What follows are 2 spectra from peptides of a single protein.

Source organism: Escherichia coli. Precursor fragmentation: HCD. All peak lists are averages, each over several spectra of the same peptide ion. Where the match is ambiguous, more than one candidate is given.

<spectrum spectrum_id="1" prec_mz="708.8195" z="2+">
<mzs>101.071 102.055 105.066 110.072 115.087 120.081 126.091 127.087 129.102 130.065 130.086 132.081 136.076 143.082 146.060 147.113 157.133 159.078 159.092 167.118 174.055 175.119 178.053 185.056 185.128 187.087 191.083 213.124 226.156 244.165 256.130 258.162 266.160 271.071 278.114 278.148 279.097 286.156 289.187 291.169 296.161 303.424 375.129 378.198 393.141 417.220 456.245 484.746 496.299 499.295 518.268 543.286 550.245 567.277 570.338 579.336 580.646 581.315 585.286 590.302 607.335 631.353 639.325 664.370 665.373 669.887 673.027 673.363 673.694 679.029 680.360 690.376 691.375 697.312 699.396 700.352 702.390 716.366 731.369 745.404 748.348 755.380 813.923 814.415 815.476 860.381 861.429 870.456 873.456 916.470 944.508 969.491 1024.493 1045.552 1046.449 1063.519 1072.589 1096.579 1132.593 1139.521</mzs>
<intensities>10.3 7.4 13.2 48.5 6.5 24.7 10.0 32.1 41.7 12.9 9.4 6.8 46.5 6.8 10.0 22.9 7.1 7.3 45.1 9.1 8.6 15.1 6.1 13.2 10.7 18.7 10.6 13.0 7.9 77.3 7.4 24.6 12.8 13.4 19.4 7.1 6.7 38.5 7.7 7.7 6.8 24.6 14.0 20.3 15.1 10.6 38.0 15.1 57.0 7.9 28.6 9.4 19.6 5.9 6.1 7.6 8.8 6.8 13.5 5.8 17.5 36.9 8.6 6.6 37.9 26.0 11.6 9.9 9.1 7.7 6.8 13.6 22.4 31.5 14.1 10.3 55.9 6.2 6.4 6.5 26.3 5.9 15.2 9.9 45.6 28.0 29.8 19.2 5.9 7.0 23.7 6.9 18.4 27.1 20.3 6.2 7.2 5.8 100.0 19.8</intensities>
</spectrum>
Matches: {"SW(kyn)DYLYEPDPK": "very high, 99%"}
Ion assignments:
147.113 y1
244.165 y2
456.245 y4
585.286 y5
748.348 y6
861.429 y7
1024.493 y8
1139.521 y9
278.114 b2
393.141 b3
129.102 y1-H2O
130.086 y1-NH3
226.156 y2-H2O
567.277 y5-H2O
375.129 b3-H2O
102.055 imm. E
136.076 imm. Y
159.092 imm. W

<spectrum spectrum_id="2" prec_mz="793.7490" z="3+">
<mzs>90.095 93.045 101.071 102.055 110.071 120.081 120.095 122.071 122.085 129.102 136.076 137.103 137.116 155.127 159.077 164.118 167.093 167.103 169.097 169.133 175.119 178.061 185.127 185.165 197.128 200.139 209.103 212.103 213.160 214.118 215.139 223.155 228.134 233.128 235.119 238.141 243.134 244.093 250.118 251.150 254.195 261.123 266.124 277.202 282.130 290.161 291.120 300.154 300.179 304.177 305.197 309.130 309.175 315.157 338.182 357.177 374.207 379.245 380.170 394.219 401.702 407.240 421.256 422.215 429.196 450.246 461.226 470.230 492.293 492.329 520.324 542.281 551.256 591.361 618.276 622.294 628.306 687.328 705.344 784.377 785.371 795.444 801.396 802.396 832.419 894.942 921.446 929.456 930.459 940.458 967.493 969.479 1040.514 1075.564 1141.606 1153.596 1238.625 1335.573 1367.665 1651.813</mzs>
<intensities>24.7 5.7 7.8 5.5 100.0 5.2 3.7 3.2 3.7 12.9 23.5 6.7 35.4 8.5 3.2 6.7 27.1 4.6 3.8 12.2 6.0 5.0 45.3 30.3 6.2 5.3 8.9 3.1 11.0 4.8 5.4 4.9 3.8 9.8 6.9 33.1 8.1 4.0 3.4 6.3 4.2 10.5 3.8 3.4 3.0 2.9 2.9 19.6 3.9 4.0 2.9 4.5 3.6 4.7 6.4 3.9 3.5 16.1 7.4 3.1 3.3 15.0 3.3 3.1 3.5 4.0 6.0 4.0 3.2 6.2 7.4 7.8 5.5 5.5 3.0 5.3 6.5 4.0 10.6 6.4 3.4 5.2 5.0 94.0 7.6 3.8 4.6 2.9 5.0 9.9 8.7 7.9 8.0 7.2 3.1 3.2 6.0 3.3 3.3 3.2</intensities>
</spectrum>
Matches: {"VIGHLAHGNLEYK(+8)HPYLEDR(+10)": "very high, 99%"}
Ion assignments:
185.127 y1
300.154 y2
429.196 y3
542.281 y4
705.344 y5
802.396 y6
401.702 y6²⁺
470.230 y7²⁺
1075.564 y8
1238.625 y9
1367.665 y10
1651.813 y13
894.942 y14²⁺
930.459 y15²⁺
213.160 b2
407.240 b4
520.324 b5
591.361 b6
450.246 b9²⁺
1141.606 b11
687.328 y5-H2O
785.371 y6-NH3
921.446 y7-H2O
461.226 y7-H2O²⁺
185.165 a2
379.245 a4
492.329 a5
200.139 internal NL-CO
209.103 internal AH
215.139 internal LE-CO
223.155 internal HL-CO
228.134 internal NL
233.128 internal PY-CO
235.119 internal HP
243.134 internal LE
251.150 internal HL
261.123 internal PY
266.124 internal AHG
300.179 internal YK(+8)
309.130 internal HGN
357.177 internal NLE
374.207 internal PYL
380.170 internal AHGN
421.256 internal IGHL
422.215 internal HGNL
618.276 internal PYLED
102.055 imm. E
110.071 imm. H
136.076 imm. Y

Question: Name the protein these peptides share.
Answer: ATP synthase gamma chain (atpG, P0ABA6).

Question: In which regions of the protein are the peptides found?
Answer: VIGHLAHGNLEYKHPYLEDR (52-71), SWDYLYEPDPK (203-213).

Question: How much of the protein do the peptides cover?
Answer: Covered residues: 31/287 (11%).